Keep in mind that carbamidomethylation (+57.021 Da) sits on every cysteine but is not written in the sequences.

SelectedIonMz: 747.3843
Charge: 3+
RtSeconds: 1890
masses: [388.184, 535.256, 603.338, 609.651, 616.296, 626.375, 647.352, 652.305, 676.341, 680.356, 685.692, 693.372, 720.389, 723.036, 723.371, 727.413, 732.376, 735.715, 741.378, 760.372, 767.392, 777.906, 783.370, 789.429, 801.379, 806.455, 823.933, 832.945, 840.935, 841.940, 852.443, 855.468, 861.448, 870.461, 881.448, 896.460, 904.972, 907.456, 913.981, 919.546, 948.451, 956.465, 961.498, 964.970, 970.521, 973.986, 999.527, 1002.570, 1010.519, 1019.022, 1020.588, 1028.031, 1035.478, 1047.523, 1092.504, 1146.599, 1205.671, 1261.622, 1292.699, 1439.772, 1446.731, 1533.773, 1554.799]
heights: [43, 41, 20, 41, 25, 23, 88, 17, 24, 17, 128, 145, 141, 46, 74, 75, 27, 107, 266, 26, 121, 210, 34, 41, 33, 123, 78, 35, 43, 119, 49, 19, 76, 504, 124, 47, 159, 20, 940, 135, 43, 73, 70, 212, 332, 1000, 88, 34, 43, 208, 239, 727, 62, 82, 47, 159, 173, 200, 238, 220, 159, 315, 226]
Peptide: GQDLSGKDFSGQTLIRQDFK
Conf.: confident
Chemical formula: C97H154N28O33 | Theoretical neutral mass: 2239.1233 Da | Mass error: +3.5 ppm | Intensity explained: 73% | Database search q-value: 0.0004 | Precursor neutral mass: 2239.131 Da | Residues whose order the peaks leave open: G1-Q2, G6-K7, Q17-D18
Peak labels: 388.18 internal-SGKD; 603.34 y10^2; 647.35 y17^3; 652.31 b13-H2O^2; 676.34 y5-NH3; 685.69 y18^3; 693.37 y5; 720.39 y12^2; 741.38 parent-H2O^3; 777.91 y13^2; 783.37 b8-H2O; 789.43 y6-NH3; 801.38 b8; 806.46 y6; 832.95 y14-H2O^2; 852.44 b16^2; 870.46 y15^2; 904.97 y16-H2O^2; 913.98 y16^2; 919.55 y7; 948.45 b9; 970.52 y17^2; 973.99 b18^2; 1002.57 y8-H2O; 1019.02 y18-H2O^2; 1020.59 y8; 1028.03 y18^2; 1035.48 b10; 1047.52 b19^2; 1092.50 b11; 1205.67 y10; 1292.70 y11; 1439.77 y12; 1554.80 y13

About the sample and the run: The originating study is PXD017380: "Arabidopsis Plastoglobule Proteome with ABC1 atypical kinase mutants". Organism: Arabidopsis thaliana. Recorded for this sample: strain: Col-0; time: 2.5 weeks growth; medium: soil, 16 hour photoperiod. Enzymatic digestion was performed using trypsin. These spectra were measured on Q Exactive.